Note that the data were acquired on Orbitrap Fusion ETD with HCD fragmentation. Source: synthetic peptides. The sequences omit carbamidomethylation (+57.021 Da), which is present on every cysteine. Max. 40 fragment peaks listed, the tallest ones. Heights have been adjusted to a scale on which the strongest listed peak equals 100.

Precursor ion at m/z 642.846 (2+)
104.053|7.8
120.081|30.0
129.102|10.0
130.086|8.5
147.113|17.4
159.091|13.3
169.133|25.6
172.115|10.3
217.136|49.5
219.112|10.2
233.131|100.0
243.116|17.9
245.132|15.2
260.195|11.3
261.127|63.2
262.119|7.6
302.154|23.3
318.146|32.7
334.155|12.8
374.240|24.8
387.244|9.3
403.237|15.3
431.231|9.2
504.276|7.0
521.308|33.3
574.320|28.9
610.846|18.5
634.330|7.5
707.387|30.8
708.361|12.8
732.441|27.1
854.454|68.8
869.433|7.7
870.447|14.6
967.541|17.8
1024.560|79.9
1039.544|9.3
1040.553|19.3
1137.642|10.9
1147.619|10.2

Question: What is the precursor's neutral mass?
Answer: In daltons, 1283.677, from (m/z − 1.00728) × 2.

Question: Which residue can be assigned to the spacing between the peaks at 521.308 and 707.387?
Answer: Taking the difference yields 186.079, in agreement with tryptophan (W), residue mass 186.079.

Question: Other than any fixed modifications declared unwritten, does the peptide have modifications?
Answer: Yes, as follows: oxidation on M1.

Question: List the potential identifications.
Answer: M[+15.9949]LGIFWFNIK [firm, 99%]

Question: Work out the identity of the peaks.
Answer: 147.113 (y1), 260.195 (y2), 374.240 (y3), 521.308 (y4), 707.387 (y5), 854.454 (y6), 967.541 (y7), 1024.560 (y8), 1137.642 (y9), 261.127 (b2), 318.146 (b3), 431.231 (b4), 129.102 (y1-H2O), 130.086 (y1-NH3), 504.276 (y4-NH3), 243.116 (b2-H2O), 233.131 (a2), 403.237 (a4), 610.846 (prec-CH4SO++), 634.330 (prec-NH3++), 262.119 (int. FN), 334.155 (int. FW), 104.053 (imm(M)), 120.081 (imm(F)), 159.091 (imm(W))

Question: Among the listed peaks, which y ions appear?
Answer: y1, y2, y3, y4, y5, y6, y7, y8 and y9.

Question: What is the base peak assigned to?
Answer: The peak at m/z 233.131 is a2: the first 2 residues (ML), charge 1+, minus CO.